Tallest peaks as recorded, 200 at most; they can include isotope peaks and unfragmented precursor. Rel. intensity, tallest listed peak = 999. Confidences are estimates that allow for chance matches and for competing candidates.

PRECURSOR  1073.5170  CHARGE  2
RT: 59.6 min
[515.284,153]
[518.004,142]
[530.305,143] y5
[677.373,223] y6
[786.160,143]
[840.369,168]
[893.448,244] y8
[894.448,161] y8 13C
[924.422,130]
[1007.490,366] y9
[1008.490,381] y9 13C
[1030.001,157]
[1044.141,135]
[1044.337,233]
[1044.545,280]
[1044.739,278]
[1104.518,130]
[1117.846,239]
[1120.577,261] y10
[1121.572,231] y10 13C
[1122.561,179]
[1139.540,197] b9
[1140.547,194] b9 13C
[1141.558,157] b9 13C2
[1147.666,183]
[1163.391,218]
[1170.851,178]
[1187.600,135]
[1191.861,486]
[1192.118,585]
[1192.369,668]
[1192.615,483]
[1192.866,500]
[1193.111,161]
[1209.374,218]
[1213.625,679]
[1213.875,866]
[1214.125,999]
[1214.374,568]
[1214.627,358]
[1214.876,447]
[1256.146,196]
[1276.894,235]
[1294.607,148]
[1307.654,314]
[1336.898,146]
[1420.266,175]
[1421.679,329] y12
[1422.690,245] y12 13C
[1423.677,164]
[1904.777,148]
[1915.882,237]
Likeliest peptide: VSFDYIDWINSEFGQIGR
Reliability: high, 90%
Monoisotopic mass: 2145.0167 Da
Precursor mass error: +1.3 ppm
Bond coverage: 6 of 17
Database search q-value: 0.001
Neutral mass: 2145.019 Da
Residues whose order the peaks leave open: V1-I6, D7-W8, S11-E12, G14-R18

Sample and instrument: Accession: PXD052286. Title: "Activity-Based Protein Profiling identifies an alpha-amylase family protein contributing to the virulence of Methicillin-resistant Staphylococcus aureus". Species: Staphylococcus aureus. Sample conditions: strain: USA300 JE2; material: cells; medium: tryptic soy agar with 100 mM MgCl2; time: 24 h growth; extract: streptavidin enrichment of probe-labelled proteins. Proteins were subjected to digestion with trypsin. Which instrument and fragmentation? LTQ Orbitrap and CID.